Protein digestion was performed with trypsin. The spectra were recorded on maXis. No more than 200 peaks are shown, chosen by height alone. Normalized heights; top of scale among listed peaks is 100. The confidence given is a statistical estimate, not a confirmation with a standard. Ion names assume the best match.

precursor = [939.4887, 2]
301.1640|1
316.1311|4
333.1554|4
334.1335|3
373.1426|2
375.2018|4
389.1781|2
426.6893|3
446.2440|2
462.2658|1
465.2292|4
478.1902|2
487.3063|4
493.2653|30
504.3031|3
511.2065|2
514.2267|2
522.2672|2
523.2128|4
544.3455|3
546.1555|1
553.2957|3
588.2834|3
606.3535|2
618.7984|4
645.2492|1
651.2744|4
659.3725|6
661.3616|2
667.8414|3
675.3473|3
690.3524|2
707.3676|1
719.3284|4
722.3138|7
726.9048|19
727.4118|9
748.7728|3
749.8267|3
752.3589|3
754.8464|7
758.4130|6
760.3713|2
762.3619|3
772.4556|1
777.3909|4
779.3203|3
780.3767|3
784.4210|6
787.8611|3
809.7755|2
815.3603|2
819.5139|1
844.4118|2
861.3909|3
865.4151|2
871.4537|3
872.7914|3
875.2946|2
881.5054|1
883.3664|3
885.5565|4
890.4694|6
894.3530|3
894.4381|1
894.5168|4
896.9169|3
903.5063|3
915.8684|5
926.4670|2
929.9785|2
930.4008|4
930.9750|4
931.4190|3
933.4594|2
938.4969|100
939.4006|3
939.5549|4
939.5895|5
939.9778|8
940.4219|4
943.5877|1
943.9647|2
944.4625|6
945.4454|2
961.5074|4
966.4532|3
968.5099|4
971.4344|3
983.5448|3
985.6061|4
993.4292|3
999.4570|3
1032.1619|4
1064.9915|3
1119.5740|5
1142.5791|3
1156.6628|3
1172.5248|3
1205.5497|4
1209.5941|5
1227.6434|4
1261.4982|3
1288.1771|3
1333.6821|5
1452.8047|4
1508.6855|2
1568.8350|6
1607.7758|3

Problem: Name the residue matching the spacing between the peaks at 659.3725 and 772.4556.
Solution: The residue mass of leucine or isoleucine (L/I) is 113.0841, which matches the gap of 113.0831.

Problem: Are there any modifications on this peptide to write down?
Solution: Nope.

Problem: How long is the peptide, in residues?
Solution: Length: 17 residues.

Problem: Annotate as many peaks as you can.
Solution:
mz,ion
544.3455,y5
659.3725,y6 +D
772.4556,y7 +I
1156.6628,y11
1452.8047,y14 +PQA
726.9048,y14²⁺
784.4210,y15²⁺ +D
523.2128,b4
651.2744,b5 +Q
722.3138,b6 +A
894.3530,b8 +GD
993.4292,b9 +V
930.9750,precursor-NH3²⁺
727.4118,y14²⁺+i

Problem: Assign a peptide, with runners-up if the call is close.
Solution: FYDPQAGDVLIDGINLK
Conf.: 90%
Runners-up: none found

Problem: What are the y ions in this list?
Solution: y5, y6, y7, y11, y14 and y15.